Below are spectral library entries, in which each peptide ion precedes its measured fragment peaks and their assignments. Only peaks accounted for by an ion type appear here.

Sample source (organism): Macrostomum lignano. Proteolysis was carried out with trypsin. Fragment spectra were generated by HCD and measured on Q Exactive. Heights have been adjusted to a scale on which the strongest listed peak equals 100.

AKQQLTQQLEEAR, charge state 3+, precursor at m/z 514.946
[101.072,48%] (immonium Q)
[158.092,25%] (y1-NH3)
[175.119,81%] (y1)
[200.139,23%] (b2)
[229.129,17%] (y2-NH3)
[246.156,87%] (y2)
[328.197,14%] (b3)
[375.200,46%] (y3)
[385.219,10%] (internal-KQQ)
[428.714,12%] (y7-NH3²⁺)
[439.229,22%] (b4-NH3)
[456.253,27%] (b4)
[486.231,22%] (y4-H2O)
[504.241,100%] (y4)
[617.327,70%] (y5)
[727.372,23%] (y6-H2O)
[728.357,25%] (y6-NH3)
[745.381,43%] (y6)
[856.425,19%] (y7-NH3)
ID confidence: 99%

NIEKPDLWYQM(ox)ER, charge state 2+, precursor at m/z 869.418
[101.072,11%] (immonium Q)
[102.055,15%] (immonium E)
[136.076,24%] (immonium Y)
[175.119,34%] (y1)
[200.140,100%] (a2)
[211.108,11%] (b2-NH3)
[228.135,69%] (b2)
[340.150,9%] (b3-NH3)
[357.177,31%] (b3)
[659.332,8%] (y10-CH4SO²⁺)
[691.332,11%] (y10²⁺)
[742.318,8%] (y5)
[837.412,10%] (prec-CH4SO²⁺)
[837.916,12%] (prec-CH4SO²⁺ iso1)
[977.482,17%] (y7-CH4SO)
[1041.482,10%] (y7)
[1092.504,7%] (y8-CH4SO)
[1189.564,72%] (y9-CH4SO)
[1253.561,51%] (y9)
[1317.658,8%] (y10-CH4SO)
ID confidence: 99%